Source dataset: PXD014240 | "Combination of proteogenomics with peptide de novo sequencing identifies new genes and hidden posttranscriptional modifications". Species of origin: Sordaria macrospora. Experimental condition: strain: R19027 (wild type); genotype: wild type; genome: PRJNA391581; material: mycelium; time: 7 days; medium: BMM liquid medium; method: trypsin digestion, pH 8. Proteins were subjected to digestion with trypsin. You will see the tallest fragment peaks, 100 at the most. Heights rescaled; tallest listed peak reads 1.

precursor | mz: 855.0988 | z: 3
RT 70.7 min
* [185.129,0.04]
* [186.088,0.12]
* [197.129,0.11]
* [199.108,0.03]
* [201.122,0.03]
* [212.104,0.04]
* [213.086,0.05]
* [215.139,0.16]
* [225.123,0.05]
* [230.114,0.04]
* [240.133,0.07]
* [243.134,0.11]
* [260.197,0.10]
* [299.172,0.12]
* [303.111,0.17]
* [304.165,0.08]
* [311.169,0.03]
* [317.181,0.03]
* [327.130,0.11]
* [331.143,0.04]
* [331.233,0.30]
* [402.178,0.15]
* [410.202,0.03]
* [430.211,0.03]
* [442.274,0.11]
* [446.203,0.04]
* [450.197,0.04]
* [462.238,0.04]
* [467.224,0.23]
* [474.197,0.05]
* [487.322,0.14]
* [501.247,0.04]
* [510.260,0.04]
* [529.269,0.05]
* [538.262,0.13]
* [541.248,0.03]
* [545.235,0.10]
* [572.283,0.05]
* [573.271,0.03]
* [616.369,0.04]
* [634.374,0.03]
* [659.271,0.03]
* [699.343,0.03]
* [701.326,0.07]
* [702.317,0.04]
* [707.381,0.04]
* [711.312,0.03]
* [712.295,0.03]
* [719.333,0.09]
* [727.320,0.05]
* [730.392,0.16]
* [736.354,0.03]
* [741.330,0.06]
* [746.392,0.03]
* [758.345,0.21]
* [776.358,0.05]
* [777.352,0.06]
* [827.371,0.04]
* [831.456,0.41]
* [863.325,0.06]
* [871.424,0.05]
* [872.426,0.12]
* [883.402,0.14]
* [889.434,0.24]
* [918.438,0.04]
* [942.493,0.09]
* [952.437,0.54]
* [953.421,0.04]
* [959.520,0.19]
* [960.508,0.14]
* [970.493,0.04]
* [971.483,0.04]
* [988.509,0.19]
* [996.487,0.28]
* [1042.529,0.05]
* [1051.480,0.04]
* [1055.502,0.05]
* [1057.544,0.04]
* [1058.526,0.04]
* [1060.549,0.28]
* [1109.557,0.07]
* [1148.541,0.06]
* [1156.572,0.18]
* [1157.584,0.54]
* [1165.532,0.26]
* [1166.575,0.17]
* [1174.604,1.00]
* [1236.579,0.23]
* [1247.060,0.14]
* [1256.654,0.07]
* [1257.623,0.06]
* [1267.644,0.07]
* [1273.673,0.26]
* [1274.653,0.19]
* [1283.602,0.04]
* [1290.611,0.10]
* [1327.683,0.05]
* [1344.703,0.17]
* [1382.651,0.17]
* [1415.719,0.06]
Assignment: ELGQGAYGIVC[+57.0215]AAVNTQTNEGVAIK
Probability correct: 0.99
Share of listed intensity explained: 58% | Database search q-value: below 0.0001 | From protein: Mitogen-activated protein kinase (mak1, A0A8S8ZXR9) | Position in protein: 28-52 | Residues the ladder does not order: E1-L2, G3-Y7, T18-N19, G21-V22, I24-K25
Fragment ions:
ion	m/z
int. AI	185.129
int. GQ	186.088
int. TQ-H2O	212.104
a2	215.139
b2-H2O	225.123
int. TQ	230.114
b2	243.134
y2	260.197
int. LGQ	299.172
int. C[+57.0215]AA	303.111
int. VC[+57.0215]A	331.143
y3	331.233
int. VC[+57.0215]AA	402.178
b4-H2O	410.202
int. GIVC[+57.0215]	430.211
b5-H2O	467.224
y5	487.322
b6-H2O	538.262
y6	616.369
b7-H2O	701.326
b7-NH3	702.317
b7	719.333
b8-H2O	758.345
b8	776.358
y8	831.456
b9-H2O	871.424
b9-NH3	872.426
b9	889.434
y9-NH3	942.493
y9	959.520
a10	960.508
b10-H2O	970.493
b10-NH3	971.483
b10	988.509
y10	1060.549
b11	1148.541
y11-NH3	1157.584
y11	1174.604
y12-NH3	1256.654
y12	1273.673
b13	1290.611
y13-NH3	1327.683
y13	1344.703